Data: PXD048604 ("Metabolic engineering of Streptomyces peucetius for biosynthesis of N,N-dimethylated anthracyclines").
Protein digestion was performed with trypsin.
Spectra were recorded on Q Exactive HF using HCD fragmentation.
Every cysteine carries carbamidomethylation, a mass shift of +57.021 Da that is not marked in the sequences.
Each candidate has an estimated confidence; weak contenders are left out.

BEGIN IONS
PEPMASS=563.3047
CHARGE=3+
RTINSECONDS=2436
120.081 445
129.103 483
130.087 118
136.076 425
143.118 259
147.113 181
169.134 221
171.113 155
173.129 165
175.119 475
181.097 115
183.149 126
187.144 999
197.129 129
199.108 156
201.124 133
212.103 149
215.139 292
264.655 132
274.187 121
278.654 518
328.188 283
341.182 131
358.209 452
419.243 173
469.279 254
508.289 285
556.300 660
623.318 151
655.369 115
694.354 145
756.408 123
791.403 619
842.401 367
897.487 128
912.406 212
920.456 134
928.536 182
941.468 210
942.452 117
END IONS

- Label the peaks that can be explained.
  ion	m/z
imm. Y	136.076
y1	175.119
b4(2+)	278.654
b5(2+)	328.188
b3	419.243
y4	508.289
b4	556.300
y5	623.318
b5	655.369
y6	694.354
y7	791.403
b7	897.487
y8	920.456

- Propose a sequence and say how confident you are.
  #1 RYVHVLEPADYLGR: 0.99

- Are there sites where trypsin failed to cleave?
  The sequence shows 1: after R1.

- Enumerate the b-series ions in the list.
  b3, b4, b5 and b7.

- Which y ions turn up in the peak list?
  y1, y4, y5, y6, y7 and y8.